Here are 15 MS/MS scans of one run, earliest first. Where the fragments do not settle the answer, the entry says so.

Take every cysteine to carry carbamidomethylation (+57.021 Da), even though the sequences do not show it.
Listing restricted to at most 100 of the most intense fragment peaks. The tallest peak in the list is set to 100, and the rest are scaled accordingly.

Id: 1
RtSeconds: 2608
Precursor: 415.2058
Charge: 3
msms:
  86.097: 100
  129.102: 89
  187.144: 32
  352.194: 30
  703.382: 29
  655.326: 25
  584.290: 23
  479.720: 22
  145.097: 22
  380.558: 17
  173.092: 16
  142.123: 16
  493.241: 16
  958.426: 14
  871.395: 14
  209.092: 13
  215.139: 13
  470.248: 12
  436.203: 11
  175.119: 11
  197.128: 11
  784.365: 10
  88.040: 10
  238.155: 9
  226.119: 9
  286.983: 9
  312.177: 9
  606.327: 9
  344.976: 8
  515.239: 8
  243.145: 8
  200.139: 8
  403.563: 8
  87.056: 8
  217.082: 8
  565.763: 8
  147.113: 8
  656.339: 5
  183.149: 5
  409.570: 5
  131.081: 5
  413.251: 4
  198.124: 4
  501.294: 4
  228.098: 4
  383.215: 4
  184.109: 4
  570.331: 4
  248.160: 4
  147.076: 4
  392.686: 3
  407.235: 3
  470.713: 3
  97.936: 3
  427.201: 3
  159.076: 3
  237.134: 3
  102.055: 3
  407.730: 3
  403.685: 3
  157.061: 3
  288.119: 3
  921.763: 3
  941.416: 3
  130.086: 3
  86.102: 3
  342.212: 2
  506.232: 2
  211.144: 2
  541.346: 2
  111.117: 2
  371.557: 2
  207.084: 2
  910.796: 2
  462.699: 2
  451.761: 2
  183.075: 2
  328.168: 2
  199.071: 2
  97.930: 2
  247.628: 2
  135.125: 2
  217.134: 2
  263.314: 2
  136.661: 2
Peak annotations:
175.119  y1 +R
312.177  y2 +H
383.215  y3 +A
470.248  y4 +S
584.290  y5 +N
655.326  y6 +A
328.168  y6^2+
784.365  y7 +E
392.686  y7^2+
871.395  y8 +S
436.203  y8^2+
958.426  y9 +S
479.720  y9^2+
515.239  y10^2+ +A
565.763  y11^2+ +T
215.139  b2 +IT
427.201  y8-H2O^2+
941.416  y9-NH3
470.713  y9-H2O^2+
506.232  y10-H2O^2+
197.128  b2-H2O
187.144  a2
131.081  AS-CO internal
145.097  TA-CO internal
159.076  AS internal
173.092  TA internal
199.071  SE-H2O internal
217.082  SE internal
288.119  SEA internal
86.097  L/I immonium
87.056  N immonium
102.055  E immonium
Peptide call: ITASSEANSAHR
Assignment confidence: confident
Other candidates: none
Monoisotopic mass: 1242.5953 Da; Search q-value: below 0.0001

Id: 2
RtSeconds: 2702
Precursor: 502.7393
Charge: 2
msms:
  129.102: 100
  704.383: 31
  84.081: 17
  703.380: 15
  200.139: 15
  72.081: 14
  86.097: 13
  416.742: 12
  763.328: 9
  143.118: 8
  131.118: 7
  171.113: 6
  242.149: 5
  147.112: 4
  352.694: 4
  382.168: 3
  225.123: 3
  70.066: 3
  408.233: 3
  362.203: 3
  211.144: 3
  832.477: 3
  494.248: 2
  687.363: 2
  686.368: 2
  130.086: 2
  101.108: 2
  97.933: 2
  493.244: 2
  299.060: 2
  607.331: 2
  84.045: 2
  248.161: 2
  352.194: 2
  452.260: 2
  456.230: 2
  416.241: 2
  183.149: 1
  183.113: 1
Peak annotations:
147.112  y1 +K
248.161  y2 +T
763.328  y6
382.168  y6^2+
242.149  b2 +LQ
129.102  y1-H2O
130.086  y1-NH3
225.123  b2-NH3
70.066  P immonium
84.045  E-H2O immonium
84.081  K-NH3 immonium
86.097  L/I immonium
101.108  K immonium
Peptide call: LQPEECTK
Assignment confidence: probable
Other candidates: none
Monoisotopic mass: 1003.4644 Da; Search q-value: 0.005

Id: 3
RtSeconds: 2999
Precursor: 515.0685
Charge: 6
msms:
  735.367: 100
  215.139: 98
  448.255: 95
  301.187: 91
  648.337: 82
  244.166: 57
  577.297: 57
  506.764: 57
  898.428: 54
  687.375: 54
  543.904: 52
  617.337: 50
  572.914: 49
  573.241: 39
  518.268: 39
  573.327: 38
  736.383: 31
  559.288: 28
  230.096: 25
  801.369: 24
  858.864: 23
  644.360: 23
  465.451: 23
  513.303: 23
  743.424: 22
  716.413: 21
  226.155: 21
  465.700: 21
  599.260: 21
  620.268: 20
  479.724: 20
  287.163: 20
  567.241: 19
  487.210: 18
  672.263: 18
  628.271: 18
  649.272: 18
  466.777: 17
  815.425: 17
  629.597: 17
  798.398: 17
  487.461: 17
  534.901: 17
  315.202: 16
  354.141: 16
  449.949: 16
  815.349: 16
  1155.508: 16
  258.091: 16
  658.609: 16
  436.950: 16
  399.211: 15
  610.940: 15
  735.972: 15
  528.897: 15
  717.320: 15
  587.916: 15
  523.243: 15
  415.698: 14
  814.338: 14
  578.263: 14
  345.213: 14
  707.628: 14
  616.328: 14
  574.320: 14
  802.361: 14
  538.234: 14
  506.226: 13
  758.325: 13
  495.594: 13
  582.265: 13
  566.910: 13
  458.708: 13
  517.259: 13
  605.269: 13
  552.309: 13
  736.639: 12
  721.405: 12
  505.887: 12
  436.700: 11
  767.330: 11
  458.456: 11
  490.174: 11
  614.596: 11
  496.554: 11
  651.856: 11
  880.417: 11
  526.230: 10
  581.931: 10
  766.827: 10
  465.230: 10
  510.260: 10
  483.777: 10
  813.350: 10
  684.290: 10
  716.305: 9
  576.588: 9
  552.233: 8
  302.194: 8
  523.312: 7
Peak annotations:
244.166  y2 +PK
301.187  y3 +G
448.255  y4 +F
577.297  y5 +E
648.337  y6 +A
735.367  y7 +S
898.428  y8 +Y
1155.508  y10 +PC
578.263  y10^2+
215.139  b2 +TL
880.417  b9
813.350  b22^3+
226.155  y2-H2O
559.288  y5-H2O
Peptide call: TLSPGSHAEHGGKPYCHNPCYSAEFGPK
Assignment confidence: probable
Other candidates: none
Monoisotopic mass: 3084.3607 Da; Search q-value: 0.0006

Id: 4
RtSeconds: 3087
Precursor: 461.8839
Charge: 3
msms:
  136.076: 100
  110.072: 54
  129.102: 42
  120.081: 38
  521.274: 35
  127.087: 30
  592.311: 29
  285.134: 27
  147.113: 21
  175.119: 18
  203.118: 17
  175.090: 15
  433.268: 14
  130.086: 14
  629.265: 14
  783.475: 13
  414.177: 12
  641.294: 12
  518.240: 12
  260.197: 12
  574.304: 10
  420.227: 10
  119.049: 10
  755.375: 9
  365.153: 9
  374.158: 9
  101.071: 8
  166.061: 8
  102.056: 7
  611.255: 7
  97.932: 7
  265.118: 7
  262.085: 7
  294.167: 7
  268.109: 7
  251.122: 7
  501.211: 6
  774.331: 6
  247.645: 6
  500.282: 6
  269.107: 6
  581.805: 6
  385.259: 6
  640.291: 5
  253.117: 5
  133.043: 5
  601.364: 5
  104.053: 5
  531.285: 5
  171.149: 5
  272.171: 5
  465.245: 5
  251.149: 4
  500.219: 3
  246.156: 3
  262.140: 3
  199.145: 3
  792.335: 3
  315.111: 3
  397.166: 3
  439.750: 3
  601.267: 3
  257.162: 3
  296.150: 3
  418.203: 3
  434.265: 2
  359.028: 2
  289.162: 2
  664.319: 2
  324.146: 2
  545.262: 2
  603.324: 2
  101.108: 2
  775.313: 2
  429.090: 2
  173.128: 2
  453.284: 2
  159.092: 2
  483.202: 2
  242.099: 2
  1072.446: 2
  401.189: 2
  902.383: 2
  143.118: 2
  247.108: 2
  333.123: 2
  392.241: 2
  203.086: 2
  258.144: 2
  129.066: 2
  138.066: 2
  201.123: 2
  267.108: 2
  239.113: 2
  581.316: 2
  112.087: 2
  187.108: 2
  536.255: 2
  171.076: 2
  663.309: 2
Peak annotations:
147.113  y1 +K
260.197  y2 +L
420.227  y3 +C
521.274  y4 +T
592.311  y5 +A
755.375  y6 +Y
285.134  b2 +FH
414.177  b3 +E
501.211  b4 +S
629.265  b5 +Q
792.335  b6 +Y
129.102  y1-H2O
130.086  y1-NH3
574.304  y5-H2O
483.202  b4-H2O
611.255  b5-H2O
239.113  HE-CO internal
262.085  TC internal
267.108  HE internal
315.111  ATC-H2O internal
333.123  ATC internal
101.071  Q immonium
101.108  K immonium
102.056  E immonium
110.072  H immonium
120.081  F immonium
133.043  C(cam) immonium
136.076  Y immonium
Peptide call: FHESQYATCLK
Assignment confidence: confident
Other candidates: none
Monoisotopic mass: 1382.6289 Da; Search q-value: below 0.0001

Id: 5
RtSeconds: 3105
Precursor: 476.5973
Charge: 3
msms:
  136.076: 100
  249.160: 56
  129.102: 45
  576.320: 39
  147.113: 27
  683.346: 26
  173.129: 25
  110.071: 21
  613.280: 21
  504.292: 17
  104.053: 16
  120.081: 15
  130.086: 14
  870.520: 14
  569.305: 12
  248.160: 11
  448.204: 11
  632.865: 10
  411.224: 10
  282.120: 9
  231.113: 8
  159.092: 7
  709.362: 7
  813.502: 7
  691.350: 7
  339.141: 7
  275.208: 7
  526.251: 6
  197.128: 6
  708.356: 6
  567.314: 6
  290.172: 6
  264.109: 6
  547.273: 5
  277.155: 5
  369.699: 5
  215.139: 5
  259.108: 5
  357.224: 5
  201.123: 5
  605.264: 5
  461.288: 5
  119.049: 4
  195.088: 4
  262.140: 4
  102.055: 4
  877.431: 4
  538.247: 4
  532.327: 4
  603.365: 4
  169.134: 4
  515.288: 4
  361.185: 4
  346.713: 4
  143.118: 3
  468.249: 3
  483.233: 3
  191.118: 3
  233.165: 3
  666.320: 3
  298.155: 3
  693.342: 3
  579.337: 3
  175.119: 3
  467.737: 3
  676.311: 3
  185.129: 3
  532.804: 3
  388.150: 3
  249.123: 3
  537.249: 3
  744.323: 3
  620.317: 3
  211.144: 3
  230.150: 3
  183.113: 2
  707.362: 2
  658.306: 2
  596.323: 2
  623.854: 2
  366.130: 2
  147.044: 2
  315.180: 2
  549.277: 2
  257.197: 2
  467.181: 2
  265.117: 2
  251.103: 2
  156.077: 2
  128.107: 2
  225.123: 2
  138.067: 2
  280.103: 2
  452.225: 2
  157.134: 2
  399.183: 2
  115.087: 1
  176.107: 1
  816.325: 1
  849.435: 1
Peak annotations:
147.113  y1 +K
275.208  y2 +K
461.288  y3 +W
532.327  y4 +A
603.365  y5 +A
813.502  y7 +PL
870.520  y8 +G
504.292  y9^2+ +H
532.804  y10^2+ +G
576.320  y11^2+ +S
632.865  y12^2+ +I
277.155  b2 +YI
129.102  y1-H2O
130.086  y1-NH3
257.197  y2-H2O
567.314  y11-H2O^2+
623.854  y12-H2O^2+
249.160  a2
157.134  LA-CO internal
173.129  IS-CO internal
183.113  IS-H2O internal
185.129  LA internal
195.088  GH internal
201.123  IS internal
211.144  PL internal
264.109  SGH-H2O internal
282.120  SGH internal
315.180  WK internal
339.141  SGHG internal
110.071  H immonium
136.076  Y immonium
159.092  W immonium
Peptide call: YISGHGPLAAWKK
Assignment confidence: confident
Other candidates: none
Monoisotopic mass: 1426.7721 Da; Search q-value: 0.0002

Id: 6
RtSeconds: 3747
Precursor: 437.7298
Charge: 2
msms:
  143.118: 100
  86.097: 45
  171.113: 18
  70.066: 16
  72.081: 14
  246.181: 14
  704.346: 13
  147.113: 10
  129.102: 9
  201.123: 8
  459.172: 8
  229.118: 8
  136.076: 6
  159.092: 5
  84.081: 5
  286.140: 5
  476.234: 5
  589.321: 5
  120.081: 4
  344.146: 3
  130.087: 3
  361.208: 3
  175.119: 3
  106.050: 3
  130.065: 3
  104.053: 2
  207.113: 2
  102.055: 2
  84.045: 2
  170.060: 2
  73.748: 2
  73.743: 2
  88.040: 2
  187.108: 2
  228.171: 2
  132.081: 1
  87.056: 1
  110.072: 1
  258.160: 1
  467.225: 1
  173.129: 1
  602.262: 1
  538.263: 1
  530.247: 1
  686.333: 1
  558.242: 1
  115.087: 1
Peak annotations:
147.113  y1 +K
246.181  y2 +V
361.208  y3 +D
476.234  y4 +D
589.321  y5 +I
704.346  y6 +D
171.113  b2 +GL
286.140  b3 +D
129.102  y1-H2O
130.087  y1-NH3
228.171  y2-H2O
686.333  y6-H2O
143.118  a2
201.123  LD-CO internal
229.118  LD internal
344.146  DID internal
459.172  DIDD internal
72.081  V immonium
84.081  K-NH3 immonium
86.097  L/I immonium
88.040  D immonium
Peptide call: GLDIDDVK
Assignment confidence: confident
Other candidates: none
Monoisotopic mass: 873.4444 Da; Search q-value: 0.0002

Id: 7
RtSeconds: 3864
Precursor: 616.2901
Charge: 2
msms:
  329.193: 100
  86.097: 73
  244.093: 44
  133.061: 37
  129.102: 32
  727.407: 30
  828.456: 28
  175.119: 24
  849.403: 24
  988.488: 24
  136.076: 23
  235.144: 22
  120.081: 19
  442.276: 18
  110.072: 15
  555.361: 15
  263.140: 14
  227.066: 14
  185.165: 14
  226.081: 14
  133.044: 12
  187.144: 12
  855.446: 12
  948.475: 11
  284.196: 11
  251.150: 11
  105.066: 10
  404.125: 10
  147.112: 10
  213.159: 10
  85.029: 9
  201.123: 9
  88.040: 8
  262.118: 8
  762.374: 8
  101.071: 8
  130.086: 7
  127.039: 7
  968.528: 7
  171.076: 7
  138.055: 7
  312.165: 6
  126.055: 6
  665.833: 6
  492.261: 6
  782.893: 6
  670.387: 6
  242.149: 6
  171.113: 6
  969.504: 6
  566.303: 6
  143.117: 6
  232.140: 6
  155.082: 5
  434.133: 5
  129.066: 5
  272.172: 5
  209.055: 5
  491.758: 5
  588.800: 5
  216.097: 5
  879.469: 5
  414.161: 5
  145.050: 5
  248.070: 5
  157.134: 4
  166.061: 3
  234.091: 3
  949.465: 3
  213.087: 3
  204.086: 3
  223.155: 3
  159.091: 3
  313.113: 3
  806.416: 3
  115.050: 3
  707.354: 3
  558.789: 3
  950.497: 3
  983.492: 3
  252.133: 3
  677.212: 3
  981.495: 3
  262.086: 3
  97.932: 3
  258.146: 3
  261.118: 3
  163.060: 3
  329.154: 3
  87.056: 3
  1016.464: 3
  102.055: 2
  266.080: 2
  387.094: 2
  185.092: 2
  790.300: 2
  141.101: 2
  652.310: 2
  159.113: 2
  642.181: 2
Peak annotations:
175.119  y1 +R
232.140  y2 +G
329.193  y3 +P
442.276  y4 +I
555.361  y5 +I
670.387  y6 +D
727.407  y7 +G
828.456  y8 +T
988.488  y9 +C
244.093  b2 +DQ
404.125  b3 +C
677.212  b6 +TGD
790.300  b7 +I
312.165  y3-NH3
226.081  b2-H2O
227.066  b2-NH3
387.094  b3-NH3
88.040  a1
216.097  a2
155.082  PG internal
234.091  CT-CO internal
262.086  CT internal
434.133  CTGD internal
86.097  L/I immonium
101.071  Q immonium
133.044  C(cam) immonium
Peptide call: DQCTGDIIPGR
Assignment confidence: confident
Other candidates: none
Monoisotopic mass: 1230.5663 Da; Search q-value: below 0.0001

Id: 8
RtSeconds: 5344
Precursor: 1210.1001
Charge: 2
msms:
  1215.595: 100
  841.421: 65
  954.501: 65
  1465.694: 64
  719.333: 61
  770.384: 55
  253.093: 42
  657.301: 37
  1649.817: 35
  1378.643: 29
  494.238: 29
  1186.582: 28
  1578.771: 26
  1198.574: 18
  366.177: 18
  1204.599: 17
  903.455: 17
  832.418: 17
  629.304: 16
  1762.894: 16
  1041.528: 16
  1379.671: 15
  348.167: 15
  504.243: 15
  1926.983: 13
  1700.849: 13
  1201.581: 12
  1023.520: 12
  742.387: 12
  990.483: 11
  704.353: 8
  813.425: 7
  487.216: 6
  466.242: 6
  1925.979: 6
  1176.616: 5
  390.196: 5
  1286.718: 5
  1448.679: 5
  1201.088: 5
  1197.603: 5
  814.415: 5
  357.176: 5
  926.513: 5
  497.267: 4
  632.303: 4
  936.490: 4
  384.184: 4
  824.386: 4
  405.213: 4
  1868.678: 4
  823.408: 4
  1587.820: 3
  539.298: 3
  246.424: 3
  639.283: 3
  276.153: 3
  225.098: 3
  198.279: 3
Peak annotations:
276.153  y2 +EK
390.196  y3 +N
504.243  y4 +N
632.303  y5 +Q
719.333  y6 +S
832.418  y7 +I
903.455  y8 +A
990.483  y9 +S
1215.595  y11 +PQ
1378.643  y12 +Y
1465.694  y13 +S
1578.771  y14 +I
1649.817  y15 +A
1762.894  y16 +L
1925.979  y17 +Y
253.093  b2 +HD
366.177  b3 +L
494.238  b4 +Q
657.301  b5 +Y
770.384  b6 +L
841.421  b7 +A
954.501  b8 +I
1041.528  b9 +S
1204.599  b10 +Y
1700.849  b15
487.216  y4-NH3
814.415  y7-H2O
1197.603  y11-H2O
1198.574  y11-NH3
1448.679  y13-NH3
348.167  b3-H2O
639.283  b5-H2O
823.408  b7-H2O
824.386  b7-NH3
936.490  b8-H2O
1023.520  b9-H2O
1186.582  b10-H2O
225.098  a2
466.242  a4
629.304  a5
742.387  a6
813.425  a7
926.513  a8
1201.088  p-H2O^2+
1201.581  p-NH3^2+
357.176  DLQ internal
405.213  LQY internal
1926.983  y17 iso1
Peptide call: HDLQYLAISYPQSAISQNNEK
Assignment confidence: confident
Other candidates: none
Monoisotopic mass: 2418.1816 Da; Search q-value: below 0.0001

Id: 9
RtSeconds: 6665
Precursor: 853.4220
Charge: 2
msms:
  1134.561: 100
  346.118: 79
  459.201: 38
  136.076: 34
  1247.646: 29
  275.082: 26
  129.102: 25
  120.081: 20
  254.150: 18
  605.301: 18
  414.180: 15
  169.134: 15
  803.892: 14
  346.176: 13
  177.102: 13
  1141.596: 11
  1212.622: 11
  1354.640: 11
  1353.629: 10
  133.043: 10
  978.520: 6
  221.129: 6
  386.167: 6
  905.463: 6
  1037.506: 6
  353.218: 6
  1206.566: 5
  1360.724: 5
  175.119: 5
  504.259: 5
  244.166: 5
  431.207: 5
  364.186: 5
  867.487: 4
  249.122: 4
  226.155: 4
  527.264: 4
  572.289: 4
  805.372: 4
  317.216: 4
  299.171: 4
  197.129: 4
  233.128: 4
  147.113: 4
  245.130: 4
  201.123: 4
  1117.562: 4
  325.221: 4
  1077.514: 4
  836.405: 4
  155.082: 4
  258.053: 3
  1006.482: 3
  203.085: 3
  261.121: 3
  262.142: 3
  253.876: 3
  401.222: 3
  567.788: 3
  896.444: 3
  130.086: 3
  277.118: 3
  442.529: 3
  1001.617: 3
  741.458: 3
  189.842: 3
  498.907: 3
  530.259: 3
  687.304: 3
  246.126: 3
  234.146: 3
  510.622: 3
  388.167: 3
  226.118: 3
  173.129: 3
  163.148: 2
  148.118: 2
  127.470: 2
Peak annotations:
175.119  y1 +R
504.259  y4 +PMT
605.301  y5 +T
1037.506  y9
1134.561  y10 +P
567.788  y10^2+
1247.646  y11 +L
1360.724  y12 +I
275.082  b2 +CN
346.118  b3 +A
459.201  b4 +I
572.289  b5 +L
258.053  b2-NH3
133.043  a1
431.207  a4
155.082  PG internal
299.171  NAI internal
530.259  PGFID internal
120.081  F immonium
Peptide call: CNAILPGFIDTPMTR
Assignment confidence: confident
Other candidates: none
Monoisotopic mass: 1704.8327 Da; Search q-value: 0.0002

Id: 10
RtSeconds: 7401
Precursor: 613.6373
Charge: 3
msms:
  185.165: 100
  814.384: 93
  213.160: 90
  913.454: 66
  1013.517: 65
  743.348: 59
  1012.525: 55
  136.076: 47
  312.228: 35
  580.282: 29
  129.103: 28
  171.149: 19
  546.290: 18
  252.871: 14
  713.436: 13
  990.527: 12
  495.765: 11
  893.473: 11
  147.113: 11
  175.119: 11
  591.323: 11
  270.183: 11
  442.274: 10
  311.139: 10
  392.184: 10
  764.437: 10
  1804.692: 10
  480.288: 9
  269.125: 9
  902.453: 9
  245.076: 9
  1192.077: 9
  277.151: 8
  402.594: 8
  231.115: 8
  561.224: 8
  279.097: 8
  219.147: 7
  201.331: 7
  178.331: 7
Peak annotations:
147.113  y1 +K
480.288  y4 +VAY
764.437  y7 +NGL
893.473  y8 +E
990.527  y9 +P
495.765  y9^2+
277.151  b2 +LY
392.184  b3 +D
129.103  y1-H2O
136.076  Y immonium
Peptide call: LYDYFFPENGLVAYK
Assignment confidence: probable
Other candidates: none
Monoisotopic mass: 1837.8927 Da; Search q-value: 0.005
Another precursor seems to contribute: VIVVAYANYGR [z=2] - y1 175.119, b2 213.160, b3 312.228, y5 580.282, y6 743.348, y7 814.384, y8 913.454, y9 1012.525

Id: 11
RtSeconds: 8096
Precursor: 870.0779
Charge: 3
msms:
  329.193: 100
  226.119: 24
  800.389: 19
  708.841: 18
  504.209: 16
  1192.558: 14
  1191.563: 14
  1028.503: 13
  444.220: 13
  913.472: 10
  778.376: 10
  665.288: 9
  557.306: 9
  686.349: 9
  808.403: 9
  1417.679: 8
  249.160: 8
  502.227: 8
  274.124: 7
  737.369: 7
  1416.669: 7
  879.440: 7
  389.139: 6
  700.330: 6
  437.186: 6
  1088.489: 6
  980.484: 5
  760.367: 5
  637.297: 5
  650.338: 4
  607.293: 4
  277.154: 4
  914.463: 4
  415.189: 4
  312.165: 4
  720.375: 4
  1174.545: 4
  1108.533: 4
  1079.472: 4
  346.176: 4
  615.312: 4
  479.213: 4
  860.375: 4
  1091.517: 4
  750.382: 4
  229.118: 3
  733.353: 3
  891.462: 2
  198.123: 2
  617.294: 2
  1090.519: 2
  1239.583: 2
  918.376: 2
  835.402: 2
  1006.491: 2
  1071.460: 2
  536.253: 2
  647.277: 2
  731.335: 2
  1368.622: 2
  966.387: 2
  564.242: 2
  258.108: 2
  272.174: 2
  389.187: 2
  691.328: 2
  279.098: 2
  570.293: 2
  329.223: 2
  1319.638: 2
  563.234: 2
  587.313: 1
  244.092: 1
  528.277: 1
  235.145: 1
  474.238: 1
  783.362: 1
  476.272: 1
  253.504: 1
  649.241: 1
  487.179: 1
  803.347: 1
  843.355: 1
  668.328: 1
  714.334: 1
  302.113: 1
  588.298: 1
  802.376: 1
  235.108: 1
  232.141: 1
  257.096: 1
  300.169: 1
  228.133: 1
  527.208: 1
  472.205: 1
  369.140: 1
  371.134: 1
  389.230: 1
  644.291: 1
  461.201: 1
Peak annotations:
232.141  y2 +GR
329.193  y3 +P
444.220  y4 +D
557.306  y5 +L
686.349  y6 +E
800.389  y7 +N
913.472  y8 +L
1028.503  y9 +D
1191.563  y10 +Y
1416.669  y12 +PQ
708.841  y12^2+
277.154  b2 +YL
479.213  b4 +SD
665.288  b5 +W
778.376  b6 +I
891.462  b7 +I
1006.491  b8 +D
1192.558  b10 +GE
312.165  y3-NH3
783.362  y7-NH3
700.330  y12-NH3^2+
346.176  b3-H2O
461.201  b4-H2O
647.277  b5-H2O
760.367  b6-H2O
1174.545  b10-H2O
249.160  a2
637.297  a5
750.382  a6
198.123  PQ-CO internal
226.119  PQ internal
228.133  LN internal
229.118  ID internal
244.092  NE internal
272.174  WI-CO internal
279.098  YD internal
300.169  WI internal
302.113  DW internal
472.205  DLNE internal
502.227  LSDW internal
504.209  PQYD internal
617.294  PQYDL internal
731.335  PQYDLN internal
1417.679  y12 iso1
Peptide call: YLSDWIIDGEPQYDLNELDPGR
Assignment confidence: confident
Other candidates: none
Monoisotopic mass: 2607.2129 Da; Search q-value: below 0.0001

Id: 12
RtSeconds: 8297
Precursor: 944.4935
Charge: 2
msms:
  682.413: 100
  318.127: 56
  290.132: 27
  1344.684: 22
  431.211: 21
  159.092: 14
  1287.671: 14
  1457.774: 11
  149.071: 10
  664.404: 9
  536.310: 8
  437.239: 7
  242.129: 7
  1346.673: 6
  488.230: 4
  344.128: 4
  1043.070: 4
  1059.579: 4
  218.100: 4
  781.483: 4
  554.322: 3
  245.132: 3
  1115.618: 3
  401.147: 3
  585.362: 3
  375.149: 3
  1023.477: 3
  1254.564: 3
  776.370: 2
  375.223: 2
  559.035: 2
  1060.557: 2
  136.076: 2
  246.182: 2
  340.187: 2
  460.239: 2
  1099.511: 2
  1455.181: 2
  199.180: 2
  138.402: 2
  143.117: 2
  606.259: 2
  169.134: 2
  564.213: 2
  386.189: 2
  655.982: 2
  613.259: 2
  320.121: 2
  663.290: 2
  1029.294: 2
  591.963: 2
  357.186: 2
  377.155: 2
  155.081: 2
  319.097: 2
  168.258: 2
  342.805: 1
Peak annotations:
246.182  y2 +VK
375.223  y3 +E
585.362  y5 +PI
682.413  y6 +P
781.483  y7 +V
1059.579  y9 +DY
1287.671  y11 +PM
1344.684  y12 +G
1457.774  y13 +L
318.127  b2 +WM
431.211  b3 +I
664.404  y6-H2O
290.132  a2
155.081  GP internal
245.132  MI internal
340.187  PIE internal
344.128  PMD internal
401.147  GPMD internal
437.239  PPIE internal
536.310  PPIEV internal
606.259  PMDYV internal
136.076  Y immonium
159.092  W immonium
Peptide call: WMILGPMDYVPPIEVK
Assignment confidence: confident
Other candidates: none
Monoisotopic mass: 1886.9675 Da; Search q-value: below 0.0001

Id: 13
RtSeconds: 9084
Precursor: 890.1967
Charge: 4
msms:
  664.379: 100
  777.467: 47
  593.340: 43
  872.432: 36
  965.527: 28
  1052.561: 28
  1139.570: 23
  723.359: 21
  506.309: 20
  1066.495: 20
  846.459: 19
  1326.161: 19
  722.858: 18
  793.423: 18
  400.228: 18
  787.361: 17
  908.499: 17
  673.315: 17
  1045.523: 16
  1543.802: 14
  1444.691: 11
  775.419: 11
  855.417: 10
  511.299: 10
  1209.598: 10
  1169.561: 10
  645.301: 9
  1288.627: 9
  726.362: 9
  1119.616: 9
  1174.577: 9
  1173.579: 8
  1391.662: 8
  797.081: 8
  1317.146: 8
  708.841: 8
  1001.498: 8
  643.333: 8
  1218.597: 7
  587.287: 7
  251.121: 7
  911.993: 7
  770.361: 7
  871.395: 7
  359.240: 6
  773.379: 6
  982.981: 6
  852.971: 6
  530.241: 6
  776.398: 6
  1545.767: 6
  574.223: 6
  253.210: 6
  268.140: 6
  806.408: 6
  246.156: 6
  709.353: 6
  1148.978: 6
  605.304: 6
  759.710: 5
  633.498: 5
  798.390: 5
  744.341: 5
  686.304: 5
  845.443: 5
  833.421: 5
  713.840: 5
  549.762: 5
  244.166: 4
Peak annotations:
246.156  y2 +AR
359.240  y3 +I
506.309  y4 +F
593.340  y5 +S
664.379  y6 +A
777.467  y7 +I
908.499  y8 +M
965.527  y9 +G
1052.561  y10 +S
643.333  y18^3+
1045.523  b9
1173.579  b10 +Q
587.287  b10^2+
673.315  b12^2+ +DG
1444.691  b13 +V
722.858  b13^2+
872.432  b16^2+ +VSL
759.710  b20^3+
1174.577  b21^2+ +A
713.840  b13-H2O^2+
1209.598  b22-NH3^2+
1288.627  b24-NH3^2+
1317.146  b25-NH3^2+
251.121  a2
723.359  b13^2+ iso1
Peptide call: MFVQSHTTIQDGVVSLKEFEASASGMIASFIAR
Assignment confidence: confident
Other candidates: none
Monoisotopic mass: 3556.7694 Da; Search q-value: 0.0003

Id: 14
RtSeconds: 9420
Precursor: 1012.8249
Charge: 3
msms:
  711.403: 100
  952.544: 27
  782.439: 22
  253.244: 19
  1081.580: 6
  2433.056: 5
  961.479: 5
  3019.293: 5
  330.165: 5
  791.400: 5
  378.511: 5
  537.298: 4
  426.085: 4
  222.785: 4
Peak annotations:
711.403  y7
782.439  y8 +A
952.544  y10 +GL
1081.580  y11 +E
330.165  b3 +DTI
Peptide call: DTIFTNVAVTSDGDFWWEGLAPPAEGIK
Assignment confidence: possible
Other candidates: none

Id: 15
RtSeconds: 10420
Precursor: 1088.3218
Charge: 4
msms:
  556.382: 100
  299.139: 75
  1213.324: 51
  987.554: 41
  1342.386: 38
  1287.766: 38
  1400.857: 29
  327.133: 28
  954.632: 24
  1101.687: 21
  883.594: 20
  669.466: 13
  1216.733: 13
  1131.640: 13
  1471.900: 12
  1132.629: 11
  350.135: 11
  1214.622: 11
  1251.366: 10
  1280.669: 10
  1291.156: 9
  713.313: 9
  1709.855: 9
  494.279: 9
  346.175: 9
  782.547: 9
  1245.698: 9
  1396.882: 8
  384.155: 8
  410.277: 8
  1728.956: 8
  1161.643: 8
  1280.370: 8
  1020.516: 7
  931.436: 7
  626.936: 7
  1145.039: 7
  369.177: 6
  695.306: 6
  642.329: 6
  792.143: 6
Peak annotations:
556.382  y5
669.466  y6 +I
782.547  y7 +L
883.594  y8 +T
954.632  y9 +A
1216.733  y11 +DF
1287.766  y12 +A
1400.857  y13 +L
1471.900  y14 +A
1131.640  y21^2+
1213.324  y33^3+
327.133  b2 +YY
384.155  b3 +G
713.313  b6 +ESL
931.436  b16^2+
695.306  b6-H2O
299.139  a2
350.135  YGE internal
410.277  PALK internal
Peptide call: YYGESLPFGQDSFKIENIGYLSIEQALADFATLIPALKK
Assignment confidence: probable
Other candidates: none
Monoisotopic mass: 4349.2511 Da; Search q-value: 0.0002

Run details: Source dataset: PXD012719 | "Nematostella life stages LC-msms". This sample is of Nematostella vectensis origin. Digested with trypsin. Note that the data were acquired on Q Exactive with HCD fragmentation.